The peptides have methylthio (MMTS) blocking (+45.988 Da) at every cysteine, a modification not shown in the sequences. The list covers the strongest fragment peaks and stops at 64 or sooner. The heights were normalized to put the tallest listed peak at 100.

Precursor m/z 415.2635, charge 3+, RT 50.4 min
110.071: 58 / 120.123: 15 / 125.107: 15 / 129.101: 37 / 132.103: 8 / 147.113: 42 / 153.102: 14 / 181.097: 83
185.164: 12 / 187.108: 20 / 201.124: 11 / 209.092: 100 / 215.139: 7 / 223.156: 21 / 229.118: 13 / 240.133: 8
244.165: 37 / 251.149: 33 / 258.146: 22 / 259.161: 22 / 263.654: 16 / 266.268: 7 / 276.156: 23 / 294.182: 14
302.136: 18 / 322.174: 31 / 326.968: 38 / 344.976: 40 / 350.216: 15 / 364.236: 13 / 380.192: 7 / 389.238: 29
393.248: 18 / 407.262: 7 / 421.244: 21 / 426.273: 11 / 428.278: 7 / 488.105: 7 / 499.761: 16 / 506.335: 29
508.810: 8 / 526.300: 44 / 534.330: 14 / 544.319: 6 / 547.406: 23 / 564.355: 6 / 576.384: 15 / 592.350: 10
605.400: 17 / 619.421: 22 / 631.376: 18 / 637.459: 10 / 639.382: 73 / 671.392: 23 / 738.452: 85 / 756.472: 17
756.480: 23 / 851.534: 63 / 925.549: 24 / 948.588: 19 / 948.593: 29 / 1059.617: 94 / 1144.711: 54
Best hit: VLT[-18.0106]PLVLHIEK - 85%
Mods: dehydration on T3; Error: -1.1 ppm; Intensity explained: 43%; Residues the ladder does not order: L2-T3
Peak annotations:
- y(6), 738.452
- y(5), 639.382
- y(7), 851.534
- imm. H, 110.071
- y(10), 1144.711
- y(4), 526.300
- y(1), 147.113
- y(1)-18, 129.101
- b(5), 506.335
- y(3), 389.238
- y(2), 276.156
- y(2)-18, 258.146
- y(8), 948.588
- b(4), 393.248
- b(6), 605.400
- y(4)^2+, 263.654
- int. VLH, 350.216
- int. LT[-18.0106]P, 294.182
- int. LHI, 364.236
- a(2), 185.164
- y(7)^2+, 426.273
- int. HIE, 380.192
- b(8)^2+, 428.278

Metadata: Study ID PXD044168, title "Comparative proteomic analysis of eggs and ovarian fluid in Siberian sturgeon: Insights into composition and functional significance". Biological source: Acipenser baerii. Protease: trypsin. These spectra were measured on Orbitrap Exploris 480.